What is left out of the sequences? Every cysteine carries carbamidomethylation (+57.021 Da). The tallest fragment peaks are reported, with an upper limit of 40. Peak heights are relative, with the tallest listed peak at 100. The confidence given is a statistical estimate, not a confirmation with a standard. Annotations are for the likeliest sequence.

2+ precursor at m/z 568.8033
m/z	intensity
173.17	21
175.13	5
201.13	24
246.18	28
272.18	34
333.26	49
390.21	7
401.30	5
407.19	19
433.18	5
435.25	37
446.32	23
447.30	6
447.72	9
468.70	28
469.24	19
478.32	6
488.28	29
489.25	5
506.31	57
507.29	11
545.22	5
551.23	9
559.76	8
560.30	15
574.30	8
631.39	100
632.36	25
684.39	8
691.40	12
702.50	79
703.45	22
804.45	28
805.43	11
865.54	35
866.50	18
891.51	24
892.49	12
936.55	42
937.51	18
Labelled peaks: 175.13 [y1], 246.18 [y2], 333.26 [y3], 446.32 [y4], 574.30 [y5], 631.39 [y6], 702.50 [y7], 865.54 [y8], 433.18 [y8++], 936.55 [y9], 468.70 [y9++], 201.13 [b2], 272.18 [b3], 435.25 [b4], 506.31 [b5], 691.40 [b7], 804.45 [b8], 891.51 [b9], 684.39 [y7-H2O], 488.28 [b5-H2O], 545.22 [b6-H2O], 173.17 [a2], 407.19 [a4], 478.32 [a5], 559.76 [precursor-H2O++], 447.30 [y4 iso1], 489.25 [b5-H2O iso1], 507.29 [b5 iso1], 632.36 [y6 iso1], 703.45 [y7 iso1], 805.43 [b8 iso1], 866.50 [y8 iso1], 892.49 [b9 iso1], 937.51 [y9 iso1]
Peptide: SLAYAGQISAR - 0.99
Elemental formula: C49H81N15O16; Mass error: -5.7 ppm; Share of listed intensity explained: 93%; Cleavages seen: 9 of 10; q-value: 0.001; From protein: argininosuccinate synthase (AB1Y20_014531, A0AB34IC99); Residues: 402-412; Taxon: Prymnesium parvum

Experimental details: Sample origin: Prymnesium parvum. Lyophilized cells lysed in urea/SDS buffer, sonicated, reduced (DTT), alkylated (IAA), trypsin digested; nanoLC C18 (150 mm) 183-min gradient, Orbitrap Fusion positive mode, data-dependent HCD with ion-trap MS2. Sample conditions: strain: 12B1; material: lyophilized cell pellet; extract: tryptic peptides (urea/SDS lysate). Digestion protease: trypsin. These are CID spectra acquired on Orbitrap Fusion. Fragment tolerance: 0.5 m/z.